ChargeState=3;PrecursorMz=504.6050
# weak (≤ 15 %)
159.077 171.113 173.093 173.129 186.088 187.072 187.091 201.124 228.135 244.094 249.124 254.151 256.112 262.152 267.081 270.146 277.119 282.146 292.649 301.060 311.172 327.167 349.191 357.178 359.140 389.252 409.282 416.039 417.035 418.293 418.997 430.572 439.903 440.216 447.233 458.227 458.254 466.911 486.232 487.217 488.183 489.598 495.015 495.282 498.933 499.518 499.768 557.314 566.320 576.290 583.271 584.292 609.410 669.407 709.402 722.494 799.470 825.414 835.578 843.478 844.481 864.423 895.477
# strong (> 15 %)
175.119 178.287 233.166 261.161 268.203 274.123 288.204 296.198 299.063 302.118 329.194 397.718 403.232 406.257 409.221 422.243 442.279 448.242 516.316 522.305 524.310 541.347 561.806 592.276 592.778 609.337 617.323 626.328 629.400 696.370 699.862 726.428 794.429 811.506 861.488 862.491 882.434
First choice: LFENLTPLHANSR
Estimated confidence: 99%
Mods: none; Calculated mass: 1510.7892 Da; Precursor mass error: +2.6 ppm; Protein: Transcription termination factor Rho (rho, P0AG32); Position in protein: 132-144; Organism: Escherichia coli; Observed mass: 1510.793 Da; Cleavage: one end was not made by the enzyme; Residues the ladder does not order: N4-L5, A10-N11
Labelled peaks: {"y11^2": 626.328, "a2": 233.166, "y7": 794.429, "y10^2": 561.806, "b2": 261.161, "y7^2": 397.718, "y8^2": 448.242, "y12^2": 699.862, "y1": 175.119, "y8": 895.477, "y2": 262.152, "b4-17": 487.217, "y5": 584.292, "y12^3": 466.911, "y4": 447.233, "b4-18": 486.232, "int(ENL)": 357.178, "y6^2": 349.191, "y5^2": 292.649, "p-17^3": 498.933, "int(ENLT)": 458.227}

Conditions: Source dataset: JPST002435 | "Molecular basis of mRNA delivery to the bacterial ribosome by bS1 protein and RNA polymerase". Taxon: Escherichia coli. Experimental condition: fraction: peptide SEC fraction 11. The proteins underwent trypsin digestion. Fragmentation by HCD; spectra measured on Orbitrap Fusion Lumos.